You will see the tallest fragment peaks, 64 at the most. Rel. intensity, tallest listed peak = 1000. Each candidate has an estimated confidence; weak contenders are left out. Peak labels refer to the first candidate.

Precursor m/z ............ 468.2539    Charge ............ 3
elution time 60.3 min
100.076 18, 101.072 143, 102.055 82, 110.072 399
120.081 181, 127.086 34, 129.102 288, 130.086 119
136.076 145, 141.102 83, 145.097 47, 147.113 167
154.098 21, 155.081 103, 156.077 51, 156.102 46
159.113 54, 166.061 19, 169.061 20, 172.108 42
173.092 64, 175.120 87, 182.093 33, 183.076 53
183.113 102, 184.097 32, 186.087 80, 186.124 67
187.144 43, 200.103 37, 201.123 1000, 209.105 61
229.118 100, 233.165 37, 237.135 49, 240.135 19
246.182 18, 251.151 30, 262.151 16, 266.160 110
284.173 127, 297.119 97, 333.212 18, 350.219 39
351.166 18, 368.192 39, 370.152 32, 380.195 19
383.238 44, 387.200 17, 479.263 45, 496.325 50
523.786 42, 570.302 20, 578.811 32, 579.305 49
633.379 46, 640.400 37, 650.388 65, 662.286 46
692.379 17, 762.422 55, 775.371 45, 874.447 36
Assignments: y1 +K 147.113; y2 +H 284.173; y3 +V 383.238; y4 +L 496.325; y5 +H 633.379; y6 +E 762.422; y9++ +ANV 523.786; b2 +DL 229.118; y1-H2O 129.102; y1-NH3 130.086; y2-H2O 266.160; y8-H2O++ 479.263; y10-H2O++ 578.811; y10-NH3++ 579.305; a2 201.123; int(QA-CO) 172.108; int(AN) 186.087; int(QA) 200.103; int(VH) 237.135; int(HL) 251.151; int(HLV) 350.219; imm Q 101.072; imm E 102.055; imm H 110.072
Potential peptides: {"DLQANVEHLVHK": "very strong, 99%"}
Calculated monoisotopic mass: 1401.7365 Da
Matched intensity: 62%
Bond coverage: 8 of 11
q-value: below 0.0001
Protein: ATP-dependent 6-phosphofructokinase (PFKM, A0ABI8AH60)
Species: Felis catus

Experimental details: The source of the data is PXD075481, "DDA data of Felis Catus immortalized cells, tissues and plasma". Material from Felis catus was analysed. Sample details: material: brain tissue; health: healthy. Enzymatic digestion was performed using trypsin. Setup: Q Exactive HF, HCD.